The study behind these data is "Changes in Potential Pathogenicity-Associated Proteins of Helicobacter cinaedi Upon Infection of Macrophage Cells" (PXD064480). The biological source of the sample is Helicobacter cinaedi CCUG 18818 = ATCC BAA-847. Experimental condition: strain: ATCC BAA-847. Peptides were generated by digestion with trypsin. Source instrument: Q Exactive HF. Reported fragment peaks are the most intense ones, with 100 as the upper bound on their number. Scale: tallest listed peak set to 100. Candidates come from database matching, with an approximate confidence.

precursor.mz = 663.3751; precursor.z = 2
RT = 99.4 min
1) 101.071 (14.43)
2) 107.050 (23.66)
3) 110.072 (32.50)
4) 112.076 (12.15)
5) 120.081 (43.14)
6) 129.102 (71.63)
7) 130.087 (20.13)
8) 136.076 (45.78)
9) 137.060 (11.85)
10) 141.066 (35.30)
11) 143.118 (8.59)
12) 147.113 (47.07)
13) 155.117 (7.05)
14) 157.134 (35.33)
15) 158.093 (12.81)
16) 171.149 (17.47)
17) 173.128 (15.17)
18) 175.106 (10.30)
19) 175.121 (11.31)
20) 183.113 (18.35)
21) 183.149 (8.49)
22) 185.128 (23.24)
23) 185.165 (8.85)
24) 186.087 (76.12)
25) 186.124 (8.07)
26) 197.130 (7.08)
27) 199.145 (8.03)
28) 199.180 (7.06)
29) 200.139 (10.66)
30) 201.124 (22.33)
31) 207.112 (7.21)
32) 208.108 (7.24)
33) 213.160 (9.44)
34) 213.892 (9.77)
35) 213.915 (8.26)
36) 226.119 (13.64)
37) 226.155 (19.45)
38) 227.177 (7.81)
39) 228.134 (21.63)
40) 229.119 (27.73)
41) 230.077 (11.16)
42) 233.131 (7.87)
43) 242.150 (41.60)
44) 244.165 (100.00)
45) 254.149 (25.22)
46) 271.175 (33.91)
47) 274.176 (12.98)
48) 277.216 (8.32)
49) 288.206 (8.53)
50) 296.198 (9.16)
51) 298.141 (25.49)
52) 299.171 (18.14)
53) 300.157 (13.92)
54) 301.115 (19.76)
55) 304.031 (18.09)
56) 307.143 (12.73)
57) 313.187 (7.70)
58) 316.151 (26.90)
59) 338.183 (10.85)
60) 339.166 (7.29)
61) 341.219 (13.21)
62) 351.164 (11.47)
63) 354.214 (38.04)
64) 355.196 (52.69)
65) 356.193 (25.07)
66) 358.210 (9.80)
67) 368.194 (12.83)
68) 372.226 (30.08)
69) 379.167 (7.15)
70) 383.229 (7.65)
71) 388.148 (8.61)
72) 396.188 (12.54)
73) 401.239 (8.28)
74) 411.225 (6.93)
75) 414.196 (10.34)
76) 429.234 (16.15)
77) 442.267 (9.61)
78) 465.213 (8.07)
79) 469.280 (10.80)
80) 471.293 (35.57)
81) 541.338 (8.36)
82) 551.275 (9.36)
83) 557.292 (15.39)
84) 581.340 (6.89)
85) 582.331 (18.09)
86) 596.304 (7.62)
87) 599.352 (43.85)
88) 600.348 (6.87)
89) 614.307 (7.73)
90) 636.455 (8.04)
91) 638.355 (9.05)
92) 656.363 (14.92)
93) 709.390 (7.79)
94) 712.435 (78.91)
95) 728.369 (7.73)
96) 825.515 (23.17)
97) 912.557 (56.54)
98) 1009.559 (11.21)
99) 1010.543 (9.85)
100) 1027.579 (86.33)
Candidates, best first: {"GGALDSLLQVQPK": 0.99}
Modifications: none
Calculated monoisotopic mass: 1324.7351 Da
Mass error: +0.4 ppm
Cleavages seen: 10 of 12
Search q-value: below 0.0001
Order not shown by the fragments: G1-A3
Annotated peaks: 244.165 = y2; 1027.579 = y9; 712.435 = y6; 186.087 = b3; 129.102 = y1-H2O; 912.557 = y8; 355.196 = y3-NH3; 147.113 = y1; 599.352 = y5; 242.150 = internal-GAL; 354.214 = y3-H2O; 471.293 = y4; 271.175 = a4; 372.226 = y3; 316.151 = internal-LDS; 298.141 = internal-LDS-H2O; 356.193 = internal-QVQ; 825.515 = y7; 130.087 = y1-NH3; 226.155 = y2-H2O; 299.171 = b4; 582.331 = y5-NH3; 429.234 = internal-LDSL; 101.071 = imm Q; 300.157 = internal-ALD; 341.219 = internal-LQV; 158.093 = a3; 396.188 = b5-H2O; 1009.559 = y9-H2O; 469.280 = internal-LQVQ; 414.196 = b5; 1010.543 = y9-NH3; 442.267 = internal-SLLQ; 709.390 = b8-H2O; 614.307 = b7; 596.304 = b7-H2O